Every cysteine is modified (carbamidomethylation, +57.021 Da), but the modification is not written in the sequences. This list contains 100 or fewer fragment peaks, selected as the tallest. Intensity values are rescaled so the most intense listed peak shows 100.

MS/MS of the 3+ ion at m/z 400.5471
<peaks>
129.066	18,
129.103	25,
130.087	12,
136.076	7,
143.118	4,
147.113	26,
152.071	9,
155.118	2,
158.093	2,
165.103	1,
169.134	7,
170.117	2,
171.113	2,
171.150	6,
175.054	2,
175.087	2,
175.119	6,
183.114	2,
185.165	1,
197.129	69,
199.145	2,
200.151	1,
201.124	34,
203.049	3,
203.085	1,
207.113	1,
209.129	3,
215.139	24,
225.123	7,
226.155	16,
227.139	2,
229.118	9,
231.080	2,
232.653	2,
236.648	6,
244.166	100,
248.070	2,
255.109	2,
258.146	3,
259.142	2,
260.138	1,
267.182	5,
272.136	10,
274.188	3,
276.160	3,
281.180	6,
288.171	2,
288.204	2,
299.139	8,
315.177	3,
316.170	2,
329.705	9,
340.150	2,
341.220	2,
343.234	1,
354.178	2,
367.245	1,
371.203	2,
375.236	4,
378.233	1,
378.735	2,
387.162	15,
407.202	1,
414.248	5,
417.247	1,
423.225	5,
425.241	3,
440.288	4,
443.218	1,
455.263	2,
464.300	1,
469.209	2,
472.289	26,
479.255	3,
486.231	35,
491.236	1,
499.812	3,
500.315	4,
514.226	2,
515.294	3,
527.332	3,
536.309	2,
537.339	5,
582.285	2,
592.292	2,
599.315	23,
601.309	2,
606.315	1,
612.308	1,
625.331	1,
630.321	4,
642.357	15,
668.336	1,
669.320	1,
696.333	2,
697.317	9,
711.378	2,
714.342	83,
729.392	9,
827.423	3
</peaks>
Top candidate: EIDLVN[+0.9840]RDPK, probability 0.98
Mods: deamidation on N6
Elemental formula: C51H86N14O19
Calculated monoisotopic mass: 1198.6194 Da
Bond coverage: 6 of 9
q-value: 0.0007
Observed mass: 1198.619 Da
Annotated peaks: 147.113 [y1] | 244.166 [y2] | 515.294 [y4] | 630.321 [y5] | 729.392 [y6] | 479.255 [y8^2+] | 129.103 [y1-18] | 130.087 [y1-17] | 226.155 [y2-18] | 227.139 [y2-17] | 612.308 [y5-18] | 711.378 [y6-18] | 225.123 [b2-18] | 340.150 [b3-18] | 215.139 [a2] | 371.203 [internal VN[+0.9840]R] | 387.162 [internal N[+0.9840]RD] | 486.231 [internal VN[+0.9840]RD]

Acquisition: Biological source: Homo sapiens. Conditions of this sample: material: lens fiber cells; extract: urea-insoluble fraction. Digestion enzyme: trypsin. Tandem mass spectra were obtained on Q Exactive by means of HCD fragmentation.